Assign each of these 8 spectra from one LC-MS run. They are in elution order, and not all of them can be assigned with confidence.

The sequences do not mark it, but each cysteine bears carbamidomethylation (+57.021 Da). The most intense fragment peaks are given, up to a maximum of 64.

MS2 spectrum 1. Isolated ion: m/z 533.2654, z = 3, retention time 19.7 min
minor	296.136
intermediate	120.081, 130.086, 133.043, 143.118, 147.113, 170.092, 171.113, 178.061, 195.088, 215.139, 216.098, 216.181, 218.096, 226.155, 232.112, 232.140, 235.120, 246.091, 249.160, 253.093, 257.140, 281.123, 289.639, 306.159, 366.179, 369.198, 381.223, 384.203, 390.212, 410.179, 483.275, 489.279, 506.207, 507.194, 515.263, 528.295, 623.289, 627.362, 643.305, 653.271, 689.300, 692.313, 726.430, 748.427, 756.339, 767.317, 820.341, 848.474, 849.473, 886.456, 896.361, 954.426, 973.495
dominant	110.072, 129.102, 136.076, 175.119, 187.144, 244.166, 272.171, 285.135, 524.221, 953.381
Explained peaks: [(147.113, "y1"), (244.166, "y2"), (381.223, "y3"), (528.295, "y4"), (627.362, "y5"), (726.430, "y6"), (886.456, "y7"), (973.495, "y8"), (195.088, "b2"), (296.136, "b3"), (410.179, "b4"), (524.221, "b5"), (623.289, "b6"), (129.102, "y1-H2O"), (130.086, "y1-NH3"), (226.155, "y2-H2O"), (506.207, "b5-H2O"), (507.194, "b5-NH3"), (692.313, "b7-H2O"), (384.203, "internal VFH"), (483.275, "internal VVFH"), (110.072, "H immonium"), (120.081, "F immonium"), (133.043, "C(cam) immonium")]
Best hit: GHTNNVSCVVFHPK with an M+2 precursor
Certainty: 0.99
Monoisotopic mass: 1594.7674 Da | Matched intensity: 43% | Backbone bonds with an ion: 12 of 13

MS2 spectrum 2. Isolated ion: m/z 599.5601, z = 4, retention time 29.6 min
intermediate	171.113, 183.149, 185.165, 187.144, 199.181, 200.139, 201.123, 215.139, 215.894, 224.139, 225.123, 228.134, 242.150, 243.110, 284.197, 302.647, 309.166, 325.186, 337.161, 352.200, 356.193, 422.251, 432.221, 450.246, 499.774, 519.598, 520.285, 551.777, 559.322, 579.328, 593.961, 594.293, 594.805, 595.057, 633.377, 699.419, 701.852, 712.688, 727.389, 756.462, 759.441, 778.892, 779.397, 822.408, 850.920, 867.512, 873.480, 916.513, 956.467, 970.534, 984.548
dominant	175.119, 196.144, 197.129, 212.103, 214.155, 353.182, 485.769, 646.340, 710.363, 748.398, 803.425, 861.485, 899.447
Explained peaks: [(175.119, "y1"), (432.221, "y7^2+"), (646.340, "y11^2+"), (710.363, "y12^2+"), (778.892, "y13^2+"), (519.598, "y13^3+"), (822.408, "y14^2+"), (850.920, "y15^2+"), (899.447, "y16^2+"), (956.467, "y17^2+"), (242.150, "b2"), (701.852, "y12-NH3^2+"), (224.139, "b2-H2O"), (225.123, "b2-NH3"), (353.182, "b3-NH3"), (579.328, "b5-H2O"), (214.155, "a2"), (594.805, "precursor-H2O^4+"), (595.057, "precursor-NH3^4+"), (200.139, "internal IN-CO"), (201.123, "internal SL"), (212.103, "internal NP"), (228.134, "internal IN"), (325.186, "internal INP"), (356.193, "internal QIN"), (779.397, "y13^2+ isotope")]
Best hit: QLQINPGSHQSLVECAGMIRR with an M+1 precursor
Certainty: 0.99
Monoisotopic mass: 2393.2056 Da | Matched intensity: 47% | Backbone bonds with an ion: 10 of 20

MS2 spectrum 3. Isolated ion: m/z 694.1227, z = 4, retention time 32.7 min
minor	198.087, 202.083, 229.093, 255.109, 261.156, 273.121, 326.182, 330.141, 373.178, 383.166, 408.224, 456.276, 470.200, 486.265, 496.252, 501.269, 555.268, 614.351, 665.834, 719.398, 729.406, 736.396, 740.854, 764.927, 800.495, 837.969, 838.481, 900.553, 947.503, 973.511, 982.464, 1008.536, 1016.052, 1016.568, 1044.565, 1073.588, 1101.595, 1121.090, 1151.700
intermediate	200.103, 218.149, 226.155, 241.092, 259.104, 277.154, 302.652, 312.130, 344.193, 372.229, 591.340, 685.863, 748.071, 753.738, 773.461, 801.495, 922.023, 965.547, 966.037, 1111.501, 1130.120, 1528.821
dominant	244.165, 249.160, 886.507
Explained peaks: [(244.165, "y2"), (372.229, "y4"), (501.269, "y5"), (614.351, "y6"), (1151.700, "y11"), (773.461, "y14^2+"), (837.969, "y15^2+"), (886.507, "y16^2+"), (591.340, "y16^3+"), (922.023, "y17^2+"), (965.547, "y18^2+"), (1016.052, "y19^2+"), (1044.565, "y20^2+"), (1101.595, "y22^2+"), (1130.120, "y23^2+"), (753.738, "y23^3+"), (200.103, "b3"), (226.155, "y2-H2O"), (1121.090, "y23-H2O^2+"), (383.166, "b6-H2O"), (496.252, "b7-H2O"), (202.083, "internal GGS"), (229.093, "internal GGGG"), (259.104, "internal GGSG"), (273.121, "internal AGGS")]
Best hit: AAGGSGIGGGGTSAPETHRPITLLLEGAPK with an M+1 precursor
Certainty: 0.99
Monoisotopic mass: 2771.4566 Da | Matched intensity: 52% | Backbone bonds with an ion: 15 of 29

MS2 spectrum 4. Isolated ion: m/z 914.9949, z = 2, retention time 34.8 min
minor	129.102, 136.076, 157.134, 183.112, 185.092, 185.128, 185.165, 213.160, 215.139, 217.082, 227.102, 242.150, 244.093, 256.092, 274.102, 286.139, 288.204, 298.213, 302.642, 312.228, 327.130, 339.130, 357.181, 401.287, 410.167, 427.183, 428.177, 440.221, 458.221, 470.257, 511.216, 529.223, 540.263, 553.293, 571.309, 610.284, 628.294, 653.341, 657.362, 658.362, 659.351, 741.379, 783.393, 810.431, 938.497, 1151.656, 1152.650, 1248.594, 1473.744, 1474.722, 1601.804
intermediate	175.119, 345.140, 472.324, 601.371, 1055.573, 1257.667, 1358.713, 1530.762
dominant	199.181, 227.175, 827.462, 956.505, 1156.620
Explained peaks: [(175.119, "y1"), (288.204, "y2"), (401.287, "y3"), (472.324, "y4"), (601.371, "y5"), (827.462, "y7"), (956.505, "y8"), (1055.573, "y9"), (1156.620, "y10"), (1257.667, "y11"), (1358.713, "y12"), (1473.744, "y13"), (1530.762, "y14"), (1601.804, "y15"), (227.175, "b2"), (298.213, "b3"), (470.257, "b5"), (571.309, "b6"), (810.431, "y7-NH3"), (938.497, "y8-H2O"), (553.293, "b6-H2O"), (199.181, "a2"), (157.134, "internal LA-CO"), (185.128, "internal LA"), (217.082, "internal DT"), (227.102, "internal EP"), (242.150, "internal LAG"), (244.093, "internal AGD"), (256.092, "internal GDT-H2O"), (274.102, "internal GDT"), (345.140, "internal AGDT"), (427.183, "internal PEEA"), (540.263, "internal PEEAL")]
Best hit: LLAGDTTTVEPEEALIR with an M+1 precursor
Certainty: 0.99
Monoisotopic mass: 1826.9626 Da | Matched intensity: 80% | Backbone bonds with an ion: 14 of 16

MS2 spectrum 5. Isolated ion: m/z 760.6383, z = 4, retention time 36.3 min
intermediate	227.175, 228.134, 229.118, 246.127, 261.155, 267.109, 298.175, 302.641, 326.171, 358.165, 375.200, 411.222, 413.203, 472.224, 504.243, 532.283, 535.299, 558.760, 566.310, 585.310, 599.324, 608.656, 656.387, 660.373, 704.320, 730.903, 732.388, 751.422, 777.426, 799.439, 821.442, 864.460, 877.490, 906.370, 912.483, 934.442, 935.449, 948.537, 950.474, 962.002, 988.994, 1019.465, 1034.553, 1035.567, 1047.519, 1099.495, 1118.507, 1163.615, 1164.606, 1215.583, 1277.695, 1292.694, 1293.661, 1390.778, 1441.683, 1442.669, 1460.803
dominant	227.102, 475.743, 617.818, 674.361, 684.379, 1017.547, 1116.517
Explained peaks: [(261.155, "y2"), (375.200, "y3"), (504.243, "y4"), (704.320, "y6"), (906.370, "y8"), (1019.465, "y9"), (1116.517, "y10"), (558.760, "y10^2+"), (1215.583, "y11"), (1441.683, "y13"), (472.224, "b4"), (585.310, "b5"), (684.379, "b6"), (821.442, "b7"), (411.222, "b7^2+"), (950.474, "b8"), (475.743, "b8^2+"), (532.283, "b9^2+"), (617.818, "b11^2+"), (674.361, "b12^2+"), (1460.803, "b13"), (730.903, "b13^2+"), (799.439, "b14^2+"), (912.483, "b16^2+"), (608.656, "b16^3+"), (962.002, "b17^2+"), (1099.495, "y10-NH3"), (656.387, "a6"), (227.102, "internal PE"), (227.175, "internal IL"), (228.134, "internal NL"), (229.118, "internal EV"), (267.109, "internal HE"), (298.175, "internal PIS"), (326.171, "internal PEV"), (413.203, "internal PISD")]
Best hit: SRNNLVHEIGNILHPEVPISDAEENNK with an M+1 precursor
Certainty: 0.99
Monoisotopic mass: 3037.5217 Da | Matched intensity: 65% | Backbone bonds with an ion: 18 of 26

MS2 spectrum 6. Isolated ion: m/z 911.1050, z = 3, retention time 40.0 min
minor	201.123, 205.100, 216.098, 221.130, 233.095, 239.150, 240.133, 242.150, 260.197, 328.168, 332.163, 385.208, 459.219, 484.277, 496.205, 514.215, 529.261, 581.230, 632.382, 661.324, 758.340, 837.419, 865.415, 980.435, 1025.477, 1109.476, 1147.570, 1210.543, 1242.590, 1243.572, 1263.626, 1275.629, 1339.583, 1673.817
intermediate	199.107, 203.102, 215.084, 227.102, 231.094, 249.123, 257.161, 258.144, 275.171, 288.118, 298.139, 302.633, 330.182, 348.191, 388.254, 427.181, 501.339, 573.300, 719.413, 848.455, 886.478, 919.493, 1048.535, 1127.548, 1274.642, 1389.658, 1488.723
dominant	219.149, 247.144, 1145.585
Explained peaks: [(275.171, "y2"), (388.254, "y3"), (501.339, "y4"), (632.382, "y5"), (719.413, "y6"), (848.455, "y7"), (919.493, "y8"), (1048.535, "y9"), (1145.585, "y10"), (573.300, "y10^2+"), (1274.642, "y11"), (1389.658, "y12"), (1488.723, "y13"), (837.419, "y15^2+"), (1127.548, "y20^2+"), (247.144, "b2"), (348.191, "b3"), (1242.590, "b11"), (257.161, "y2-H2O"), (258.144, "y2-NH3"), (330.182, "b3-H2O"), (459.219, "b4-H2O"), (219.149, "a2"), (199.107, "internal EP-CO"), (221.130, "internal FT-CO"), (227.102, "internal EP"), (242.150, "internal LQ"), (249.123, "internal FT"), (288.118, "internal TEG"), (298.139, "internal PEA"), (332.163, "internal SML"), (427.181, "internal EPEA"), (514.215, "internal PEAES")]
Best hit: VFTEGFDNFGKVDEPEAESMLLQK with an M+1 precursor
Certainty: 0.99
Monoisotopic mass: 2729.2894 Da | Matched intensity: 73% | Backbone bonds with an ion: 16 of 23

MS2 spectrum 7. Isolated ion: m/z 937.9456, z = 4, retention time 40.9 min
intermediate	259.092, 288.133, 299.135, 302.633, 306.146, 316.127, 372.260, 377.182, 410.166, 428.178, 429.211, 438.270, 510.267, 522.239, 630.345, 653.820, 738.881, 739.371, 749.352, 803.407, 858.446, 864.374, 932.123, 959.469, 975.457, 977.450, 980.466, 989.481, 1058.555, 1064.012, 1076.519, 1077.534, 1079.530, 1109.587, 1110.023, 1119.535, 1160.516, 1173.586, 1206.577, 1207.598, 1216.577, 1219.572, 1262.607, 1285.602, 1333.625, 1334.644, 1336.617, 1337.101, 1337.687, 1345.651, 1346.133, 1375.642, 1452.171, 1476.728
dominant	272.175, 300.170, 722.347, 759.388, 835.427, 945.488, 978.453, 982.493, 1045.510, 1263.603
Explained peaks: [(372.260, "y3"), (630.345, "y5"), (759.388, "y6"), (858.446, "y7"), (945.488, "y8"), (1058.555, "y9"), (1173.586, "y10"), (1375.642, "y12"), (1216.577, "y21^2+"), (1452.171, "y25^2+"), (300.170, "b2"), (429.211, "b3"), (1336.617, "y23-H2O^2+"), (1337.101, "y23-NH3^2+"), (272.175, "a2")]
Best hit: LWESQTVNVEEDVEEEKVDLSDDISVEEEKPK with an M+2 precursor
Certainty: 0.60
Next best: LWESQTVN[Deamidated]VEEDVEEEKVDLSDDISVEEEKPK with an M+1 precursor (confidence 0.15); LWESQ[Deamidated]TVNVEEDVEEEKVDLSDDISVEEEKPK with an M+1 precursor (confidence 0.10)

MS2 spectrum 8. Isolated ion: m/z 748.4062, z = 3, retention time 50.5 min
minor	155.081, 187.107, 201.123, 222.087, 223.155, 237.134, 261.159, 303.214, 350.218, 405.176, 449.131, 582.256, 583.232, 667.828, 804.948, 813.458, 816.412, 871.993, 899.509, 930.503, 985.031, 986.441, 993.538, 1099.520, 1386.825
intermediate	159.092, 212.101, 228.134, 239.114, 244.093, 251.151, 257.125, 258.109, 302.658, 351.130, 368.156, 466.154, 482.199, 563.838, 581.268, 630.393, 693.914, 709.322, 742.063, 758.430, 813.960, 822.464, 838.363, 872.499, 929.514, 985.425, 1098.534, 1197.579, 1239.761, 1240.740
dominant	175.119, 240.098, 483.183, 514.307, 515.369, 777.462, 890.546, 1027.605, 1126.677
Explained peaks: [(175.119, "y1"), (303.214, "y2"), (515.369, "y4"), (630.393, "y5"), (777.462, "y6"), (890.546, "y7"), (1027.605, "y8"), (514.307, "y8^2+"), (1126.677, "y9"), (563.838, "y9^2+"), (1239.761, "y10"), (1386.825, "y11"), (693.914, "y11^2+"), (758.430, "y12^2+"), (822.464, "y13^2+"), (871.993, "y14^2+"), (929.514, "y15^2+"), (993.538, "y16^2+"), (257.125, "b2"), (813.458, "y13-H2O^2+"), (813.960, "y13-NH3^2+"), (985.031, "y16-NH3^2+"), (239.114, "b2-H2O"), (240.098, "b2-NH3"), (368.156, "b3-NH3"), (482.199, "b4-H2O"), (483.183, "b4-NH3"), (581.268, "b5-H2O"), (582.256, "b5-NH3"), (709.322, "b6-H2O"), (838.363, "b7-H2O"), (1197.579, "b10-H2O"), (667.828, "b11-H2O^2+"), (742.063, "precursor-H2O^3+"), (223.155, "internal HL-CO"), (228.134, "internal VQ"), (237.134, "internal VH"), (244.093, "internal QD"), (251.151, "internal HL"), (258.109, "internal QE"), (261.159, "internal FL"), (350.218, "internal LVH"), (405.176, "internal QEF"), (872.499, "y14^2+ isotope")]
Best hit: QQQDVQEFLVHLFDLVKR with an M+1 precursor
Certainty: 0.99
Monoisotopic mass: 2241.1906 Da | Matched intensity: 82% | Backbone bonds with an ion: 15 of 17

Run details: Organism(s): Echinococcus multilocularis. Experimental condition: material: metacestode vesicle tissue; method: nanoLC C18, Q Exactive, data-dependent label-free. Protease for the digest: trypsin. Which fragmentation method? HCD.